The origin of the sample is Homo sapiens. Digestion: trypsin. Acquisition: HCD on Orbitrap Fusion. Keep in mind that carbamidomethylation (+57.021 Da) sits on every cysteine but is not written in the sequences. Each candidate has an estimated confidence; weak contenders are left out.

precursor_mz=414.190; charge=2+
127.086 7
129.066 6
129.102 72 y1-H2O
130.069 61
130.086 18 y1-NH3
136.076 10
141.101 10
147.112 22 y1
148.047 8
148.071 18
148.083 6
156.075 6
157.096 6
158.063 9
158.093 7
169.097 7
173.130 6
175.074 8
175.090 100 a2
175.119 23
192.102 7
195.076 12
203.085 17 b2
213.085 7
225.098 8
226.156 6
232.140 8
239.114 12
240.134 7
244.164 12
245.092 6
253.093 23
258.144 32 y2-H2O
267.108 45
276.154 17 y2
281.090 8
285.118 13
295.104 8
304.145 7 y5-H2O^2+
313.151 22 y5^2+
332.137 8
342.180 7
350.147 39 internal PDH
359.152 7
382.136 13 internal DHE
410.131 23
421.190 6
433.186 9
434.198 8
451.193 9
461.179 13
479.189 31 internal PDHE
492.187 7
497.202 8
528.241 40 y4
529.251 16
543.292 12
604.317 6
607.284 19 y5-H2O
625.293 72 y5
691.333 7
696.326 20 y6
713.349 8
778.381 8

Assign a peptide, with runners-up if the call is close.
1. MAPDHEK: 98%

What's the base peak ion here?
Ion: a2. m/z: 175.090. Corresponds to the first 2 residues (MA), charge 1+, minus CO.

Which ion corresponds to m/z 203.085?
You are looking at b2 at m/z 203.085, which corresponds to the first 2 residues (MA), charge 1+.

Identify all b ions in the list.
b2.